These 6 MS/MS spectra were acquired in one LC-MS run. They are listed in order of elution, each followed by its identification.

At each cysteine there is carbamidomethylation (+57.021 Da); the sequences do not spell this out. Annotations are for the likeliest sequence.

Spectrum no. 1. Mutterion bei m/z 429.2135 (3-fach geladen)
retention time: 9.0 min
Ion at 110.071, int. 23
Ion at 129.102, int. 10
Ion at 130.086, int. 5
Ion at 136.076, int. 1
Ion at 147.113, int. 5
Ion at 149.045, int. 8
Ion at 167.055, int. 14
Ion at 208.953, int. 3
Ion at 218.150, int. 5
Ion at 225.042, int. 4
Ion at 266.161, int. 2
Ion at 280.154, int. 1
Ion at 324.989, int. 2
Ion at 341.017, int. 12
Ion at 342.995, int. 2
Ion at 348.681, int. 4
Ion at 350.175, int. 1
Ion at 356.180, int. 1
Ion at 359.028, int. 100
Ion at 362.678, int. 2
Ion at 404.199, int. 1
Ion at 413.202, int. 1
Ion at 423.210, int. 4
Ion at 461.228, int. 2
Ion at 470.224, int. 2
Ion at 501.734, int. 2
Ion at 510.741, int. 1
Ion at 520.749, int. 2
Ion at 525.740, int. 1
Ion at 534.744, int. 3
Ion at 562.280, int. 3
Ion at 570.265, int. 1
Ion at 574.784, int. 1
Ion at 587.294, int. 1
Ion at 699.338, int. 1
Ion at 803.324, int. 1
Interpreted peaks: 147.113 y1; 218.150 y2; 461.228 y4; 562.280 y5; 699.338 y6; 350.175 y6(2+); 510.741 y9(2+); 574.784 y10(2+); 266.161 b2; 587.294 b5; 362.678 b6(2+); 413.202 b7(2+); 470.224 b8(2+); 534.744 b9(2+); 570.265 b10(2+); 129.102 y1-H2O; 130.086 y1-NH3; 501.734 y9-H2O(2+); 404.199 b7-H2O(2+); 525.740 b9-H2O(2+); 423.210 prec-H2O(3+); 110.071 imm. H; 136.076 imm. Y
Proposed peptide: HKGTYHTNEAK
ID confidence: very high, 99%
Other candidates: none found
Chemical formula: C55H84N18O18

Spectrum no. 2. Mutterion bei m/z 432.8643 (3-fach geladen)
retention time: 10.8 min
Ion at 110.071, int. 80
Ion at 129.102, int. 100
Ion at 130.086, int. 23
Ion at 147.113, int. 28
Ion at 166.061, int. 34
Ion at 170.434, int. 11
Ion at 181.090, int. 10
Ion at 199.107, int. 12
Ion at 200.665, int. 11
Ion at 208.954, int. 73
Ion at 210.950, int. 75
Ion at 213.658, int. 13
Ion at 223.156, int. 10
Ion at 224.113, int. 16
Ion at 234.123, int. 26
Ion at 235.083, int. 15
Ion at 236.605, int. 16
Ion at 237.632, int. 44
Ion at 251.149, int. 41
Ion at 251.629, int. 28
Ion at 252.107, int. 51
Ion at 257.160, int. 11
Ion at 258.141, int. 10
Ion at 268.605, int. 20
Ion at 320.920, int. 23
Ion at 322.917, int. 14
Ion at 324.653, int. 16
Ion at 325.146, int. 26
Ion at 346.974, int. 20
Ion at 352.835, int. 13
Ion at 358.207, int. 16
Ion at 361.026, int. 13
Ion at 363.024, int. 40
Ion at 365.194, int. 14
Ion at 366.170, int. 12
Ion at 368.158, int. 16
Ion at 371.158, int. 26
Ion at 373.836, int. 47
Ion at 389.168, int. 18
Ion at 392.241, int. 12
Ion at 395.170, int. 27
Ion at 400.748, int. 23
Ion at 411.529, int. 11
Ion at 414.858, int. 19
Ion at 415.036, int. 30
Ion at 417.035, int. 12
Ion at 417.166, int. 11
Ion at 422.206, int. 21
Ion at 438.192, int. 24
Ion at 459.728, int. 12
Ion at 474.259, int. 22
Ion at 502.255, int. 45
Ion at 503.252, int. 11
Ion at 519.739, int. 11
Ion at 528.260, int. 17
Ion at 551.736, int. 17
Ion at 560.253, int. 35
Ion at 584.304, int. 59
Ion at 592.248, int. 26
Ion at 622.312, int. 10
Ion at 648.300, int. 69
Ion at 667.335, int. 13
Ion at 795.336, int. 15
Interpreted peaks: 147.113 y1; 422.206 y3; 648.300 y5; 324.653 y5(2+); 795.336 y6; 592.248 y9(2+); 395.170 y9(3+); 251.149 b2; 365.194 b3; 502.255 b4; 251.629 b4(2+); 325.146 b5(2+); 438.192 b7(2+); 129.102 y1-H2O; 130.086 y1-NH3; 257.160 y2-H2O; 258.141 y2-NH3; 358.207 y3-CH4SO; 584.304 y5-CH4SO; 389.168 y6-H2O(2+); 560.253 y9-CH4SO(2+); 223.156 a2; 474.259 a4; 411.529 prec-CH4SO(3+); 110.071 imm. H
Proposed peptide: IHNHM[Oxidation]PEM[Oxidation]QK
ID confidence: very high, 99%
Other candidates: none found
Chemical formula: C53H85N17O17S2

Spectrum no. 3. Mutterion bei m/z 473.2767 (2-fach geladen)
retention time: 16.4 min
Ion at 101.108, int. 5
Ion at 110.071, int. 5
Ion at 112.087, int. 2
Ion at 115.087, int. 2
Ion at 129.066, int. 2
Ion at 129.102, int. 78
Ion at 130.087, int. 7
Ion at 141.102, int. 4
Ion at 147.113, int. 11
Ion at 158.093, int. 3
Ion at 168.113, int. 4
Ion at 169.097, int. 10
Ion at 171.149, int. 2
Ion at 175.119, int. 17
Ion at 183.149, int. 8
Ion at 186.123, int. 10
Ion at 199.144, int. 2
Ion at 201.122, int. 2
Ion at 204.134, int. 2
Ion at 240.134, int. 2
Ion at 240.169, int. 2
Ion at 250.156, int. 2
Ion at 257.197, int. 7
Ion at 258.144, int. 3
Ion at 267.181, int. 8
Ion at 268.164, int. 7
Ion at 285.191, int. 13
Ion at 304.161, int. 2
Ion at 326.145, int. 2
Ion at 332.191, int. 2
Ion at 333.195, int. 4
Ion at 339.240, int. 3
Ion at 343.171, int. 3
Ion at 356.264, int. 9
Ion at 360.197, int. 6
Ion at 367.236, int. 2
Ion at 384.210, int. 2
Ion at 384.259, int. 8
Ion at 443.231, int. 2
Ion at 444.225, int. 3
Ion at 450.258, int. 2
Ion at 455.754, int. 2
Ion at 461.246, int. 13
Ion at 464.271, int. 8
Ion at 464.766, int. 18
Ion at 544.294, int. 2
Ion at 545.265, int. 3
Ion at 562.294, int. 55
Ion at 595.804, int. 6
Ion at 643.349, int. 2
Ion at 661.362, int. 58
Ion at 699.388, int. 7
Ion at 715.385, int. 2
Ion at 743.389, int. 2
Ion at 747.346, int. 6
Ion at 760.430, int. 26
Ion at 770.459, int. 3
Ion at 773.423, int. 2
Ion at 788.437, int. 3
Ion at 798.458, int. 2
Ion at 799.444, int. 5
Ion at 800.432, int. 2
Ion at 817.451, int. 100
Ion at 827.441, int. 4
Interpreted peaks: 175.119 y1; 360.197 y3; 461.246 y4; 562.294 y5; 661.362 y6; 760.430 y7; 817.451 y8; 186.123 b2; 285.191 b3; 384.259 b4; 158.093 y1-NH3; 343.171 y3-NH3; 443.231 y4-H2O; 545.265 y5-NH3; 643.349 y6-H2O; 799.444 y8-H2O; 800.432 y8-NH3; 168.113 b2-H2O; 169.097 b2-NH3; 267.181 b3-H2O; 268.164 b3-NH3; 367.236 b4-NH3; 101.108 a1; 257.197 a3; 356.264 a4; 464.271 prec-H2O(2+); 464.766 prec-NH3(2+); 171.149 int VV-CO; 199.144 int VV; 201.122 int VT; 112.087 imm. R-NH3
Proposed peptide: KGVVTTGQR
ID confidence: very high, 99%
Other candidates: none found
Chemical formula: C39H72N14O13

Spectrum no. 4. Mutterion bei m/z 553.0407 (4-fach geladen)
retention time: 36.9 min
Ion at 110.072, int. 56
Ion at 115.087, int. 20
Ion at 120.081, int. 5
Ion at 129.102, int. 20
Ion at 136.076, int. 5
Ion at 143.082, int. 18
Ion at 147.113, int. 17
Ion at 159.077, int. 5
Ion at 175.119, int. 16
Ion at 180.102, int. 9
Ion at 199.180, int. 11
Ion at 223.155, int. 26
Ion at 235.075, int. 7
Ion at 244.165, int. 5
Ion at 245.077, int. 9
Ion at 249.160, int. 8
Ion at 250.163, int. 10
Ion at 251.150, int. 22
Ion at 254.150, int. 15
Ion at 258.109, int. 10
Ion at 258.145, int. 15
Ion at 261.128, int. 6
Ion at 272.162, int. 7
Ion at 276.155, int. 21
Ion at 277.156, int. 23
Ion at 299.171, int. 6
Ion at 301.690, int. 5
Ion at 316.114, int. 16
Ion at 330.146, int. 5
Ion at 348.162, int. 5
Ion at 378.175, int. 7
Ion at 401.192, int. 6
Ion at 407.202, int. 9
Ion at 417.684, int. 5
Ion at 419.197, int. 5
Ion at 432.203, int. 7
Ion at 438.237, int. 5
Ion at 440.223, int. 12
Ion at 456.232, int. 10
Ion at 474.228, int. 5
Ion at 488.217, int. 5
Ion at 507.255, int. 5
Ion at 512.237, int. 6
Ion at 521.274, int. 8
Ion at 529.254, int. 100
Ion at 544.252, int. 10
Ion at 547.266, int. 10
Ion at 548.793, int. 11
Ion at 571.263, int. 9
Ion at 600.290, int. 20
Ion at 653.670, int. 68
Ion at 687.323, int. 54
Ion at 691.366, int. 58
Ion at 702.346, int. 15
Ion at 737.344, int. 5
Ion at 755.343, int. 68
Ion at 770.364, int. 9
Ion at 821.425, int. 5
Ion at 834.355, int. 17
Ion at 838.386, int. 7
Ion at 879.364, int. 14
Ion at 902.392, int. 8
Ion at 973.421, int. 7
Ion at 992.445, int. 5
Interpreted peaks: 175.119 y1; 507.255 y5; 737.344 y7; 838.386 y8; 702.346 y14(2+); 653.670 y19(3+); 691.366 y20(3+); 251.150 b2; 488.217 y10-NH3(2+); 223.155 a2; 548.793 prec-NH3(4+); 110.072 imm. H
Proposed peptide: HLGTLQRPASRPGTTETSSGR
ID confidence: high, 90%
Other candidates: none found
Chemical formula: C90H153N33O32
Likely also present: ASLM[Oxidation]SAPPCR (2+, m/z 553.26): 159.077 b2; 272.162 b3; 419.197 b4; 432.203 y3; 529.254 y4; 600.290 y5; 687.323 y6; 834.355 y7

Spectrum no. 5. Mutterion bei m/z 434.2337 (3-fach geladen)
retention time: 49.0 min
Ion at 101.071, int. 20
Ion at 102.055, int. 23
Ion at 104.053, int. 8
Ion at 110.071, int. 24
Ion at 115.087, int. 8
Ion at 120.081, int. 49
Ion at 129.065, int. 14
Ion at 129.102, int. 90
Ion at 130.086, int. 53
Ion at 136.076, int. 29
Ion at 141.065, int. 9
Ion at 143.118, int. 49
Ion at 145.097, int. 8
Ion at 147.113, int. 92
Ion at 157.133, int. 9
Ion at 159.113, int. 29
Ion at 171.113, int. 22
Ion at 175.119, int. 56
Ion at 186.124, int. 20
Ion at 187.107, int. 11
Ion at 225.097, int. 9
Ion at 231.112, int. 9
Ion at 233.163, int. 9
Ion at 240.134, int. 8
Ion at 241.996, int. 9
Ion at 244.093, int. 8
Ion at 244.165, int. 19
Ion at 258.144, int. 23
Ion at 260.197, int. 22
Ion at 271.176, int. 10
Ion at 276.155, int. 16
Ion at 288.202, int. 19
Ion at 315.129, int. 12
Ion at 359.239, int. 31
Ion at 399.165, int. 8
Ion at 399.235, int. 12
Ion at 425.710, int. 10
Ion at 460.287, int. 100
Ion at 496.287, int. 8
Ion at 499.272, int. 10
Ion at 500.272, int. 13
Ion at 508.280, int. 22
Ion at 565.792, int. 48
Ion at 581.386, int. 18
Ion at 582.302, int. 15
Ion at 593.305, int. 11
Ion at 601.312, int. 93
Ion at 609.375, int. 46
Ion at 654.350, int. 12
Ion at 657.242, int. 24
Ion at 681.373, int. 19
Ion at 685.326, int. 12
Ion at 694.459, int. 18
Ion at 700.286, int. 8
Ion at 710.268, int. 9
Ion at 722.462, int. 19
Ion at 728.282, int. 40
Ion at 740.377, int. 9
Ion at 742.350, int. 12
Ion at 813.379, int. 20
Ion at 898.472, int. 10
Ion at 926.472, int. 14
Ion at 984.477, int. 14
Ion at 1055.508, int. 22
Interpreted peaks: 147.113 y1; 276.155 y2; 508.280 y8(2+); 565.792 y9(2+); 601.312 y10(2+); 171.113 b2; 129.102 y1-H2O; 130.086 y1-NH3; 500.272 y4-NH3; 499.272 y8-H2O(2+); 143.118 a2; 258.144 a3; 315.129 int ADQ; 101.071 imm. Q; 102.055 imm. E
Proposed peptide: VADQVRDQLEK
ID confidence: very high, 99%
Other candidates: none found
Chemical formula: C54H93N17O20

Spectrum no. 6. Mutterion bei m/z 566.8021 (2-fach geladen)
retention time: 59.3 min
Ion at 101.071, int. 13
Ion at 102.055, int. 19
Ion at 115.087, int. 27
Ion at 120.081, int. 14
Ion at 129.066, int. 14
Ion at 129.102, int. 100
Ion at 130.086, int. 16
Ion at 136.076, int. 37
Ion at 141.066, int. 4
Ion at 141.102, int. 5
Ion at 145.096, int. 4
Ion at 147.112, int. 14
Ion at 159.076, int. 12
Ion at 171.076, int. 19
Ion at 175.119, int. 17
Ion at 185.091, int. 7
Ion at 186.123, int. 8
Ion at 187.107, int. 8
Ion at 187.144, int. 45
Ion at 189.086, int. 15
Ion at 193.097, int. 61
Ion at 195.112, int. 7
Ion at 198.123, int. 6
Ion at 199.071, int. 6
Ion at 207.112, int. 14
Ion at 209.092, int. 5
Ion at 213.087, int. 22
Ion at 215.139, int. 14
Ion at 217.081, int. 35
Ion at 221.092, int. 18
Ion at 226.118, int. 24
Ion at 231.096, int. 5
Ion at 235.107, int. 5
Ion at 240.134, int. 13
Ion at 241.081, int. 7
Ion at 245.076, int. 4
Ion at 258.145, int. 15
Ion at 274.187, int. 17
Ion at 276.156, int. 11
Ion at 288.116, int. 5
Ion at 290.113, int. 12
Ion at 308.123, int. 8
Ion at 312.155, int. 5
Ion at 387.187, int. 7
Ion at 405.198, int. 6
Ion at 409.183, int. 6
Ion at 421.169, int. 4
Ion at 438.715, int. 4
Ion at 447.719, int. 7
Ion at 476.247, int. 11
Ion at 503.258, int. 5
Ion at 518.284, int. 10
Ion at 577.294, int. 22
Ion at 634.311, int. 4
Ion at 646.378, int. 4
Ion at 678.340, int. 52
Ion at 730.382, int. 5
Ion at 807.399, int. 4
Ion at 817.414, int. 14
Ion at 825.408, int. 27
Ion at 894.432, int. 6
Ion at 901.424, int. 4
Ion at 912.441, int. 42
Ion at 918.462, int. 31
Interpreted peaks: 175.119 y1; 274.187 y2; 503.258 y4; 730.382 y6; 817.414 y7; 918.462 y8; 215.139 b2; 187.144 a2
Proposed peptide: TLTSNLNDVR
ID confidence: very high, 99%
Other candidates: none found
Chemical formula: C46H81N15O18
Likely also present: GYSFTTTAER (2+, m/z 566.77): 221.092 b2; 308.123 b3; 476.247 y4; 577.294 y5; 678.340 y6; 825.408 y7; 912.441 y8

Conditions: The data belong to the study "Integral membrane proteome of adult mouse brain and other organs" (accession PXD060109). Sample from Mus musculus. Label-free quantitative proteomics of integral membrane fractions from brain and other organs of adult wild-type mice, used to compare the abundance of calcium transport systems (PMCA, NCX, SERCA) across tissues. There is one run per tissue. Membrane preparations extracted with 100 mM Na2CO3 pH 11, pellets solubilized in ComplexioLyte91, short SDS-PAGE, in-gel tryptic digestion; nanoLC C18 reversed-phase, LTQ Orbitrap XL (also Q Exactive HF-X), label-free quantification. The sample: genotype: wild type; material: lung; extract: integral membrane fraction (carbonate-extracted); time: adult. Proteins were cut into peptides with trypsin.